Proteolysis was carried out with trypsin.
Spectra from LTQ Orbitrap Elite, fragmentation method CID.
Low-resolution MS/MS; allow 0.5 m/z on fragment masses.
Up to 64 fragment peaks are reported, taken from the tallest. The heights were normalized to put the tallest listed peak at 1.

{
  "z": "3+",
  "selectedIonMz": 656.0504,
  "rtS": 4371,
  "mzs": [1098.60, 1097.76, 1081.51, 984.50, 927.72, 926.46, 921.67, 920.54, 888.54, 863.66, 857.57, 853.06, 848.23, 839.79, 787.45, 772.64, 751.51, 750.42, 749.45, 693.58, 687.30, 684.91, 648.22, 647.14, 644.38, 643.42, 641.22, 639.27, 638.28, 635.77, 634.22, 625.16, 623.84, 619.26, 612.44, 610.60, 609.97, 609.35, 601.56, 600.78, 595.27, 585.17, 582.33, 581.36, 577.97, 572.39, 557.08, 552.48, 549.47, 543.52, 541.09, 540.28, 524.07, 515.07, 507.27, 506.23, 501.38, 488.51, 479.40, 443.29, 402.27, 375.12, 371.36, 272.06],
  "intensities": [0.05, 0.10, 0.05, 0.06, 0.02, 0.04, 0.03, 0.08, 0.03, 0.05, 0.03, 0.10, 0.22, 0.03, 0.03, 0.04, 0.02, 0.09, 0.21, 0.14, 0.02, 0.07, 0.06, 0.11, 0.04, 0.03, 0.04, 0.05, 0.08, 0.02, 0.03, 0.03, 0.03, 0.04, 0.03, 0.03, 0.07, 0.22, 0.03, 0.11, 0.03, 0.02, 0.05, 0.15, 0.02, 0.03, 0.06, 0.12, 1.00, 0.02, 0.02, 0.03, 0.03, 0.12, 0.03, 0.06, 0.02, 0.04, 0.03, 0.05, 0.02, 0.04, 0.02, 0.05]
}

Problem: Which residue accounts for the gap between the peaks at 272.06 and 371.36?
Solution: That is a gap of 99.30, so it matches valine (V) (residue mass 99.07).

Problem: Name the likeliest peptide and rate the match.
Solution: HRVPVVSLSAGNPAPIVPR
Confidence in the match: 99%

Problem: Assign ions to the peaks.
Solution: y2 = 272.06, y3 = 371.36, b10-H2O(2+) = 515.07, b11(2+) = 552.48, y5 = 581.36, y5 13C = 582.33, b12-NH3(2+) or b12-H2O(2+) = 600.78, b12(2+) = 609.35, b14(2+) = 693.58, y7 = 749.45, y7 13C = 750.42, y16(2+) = 787.45, b17(2+) = 848.23, b8 = 888.54, y9 = 920.54, y9 13C = 921.67

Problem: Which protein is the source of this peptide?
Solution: Probable nitronate monooxygenase (HNR31_001953, A0A7V9Z6W6), residues 87 to 105.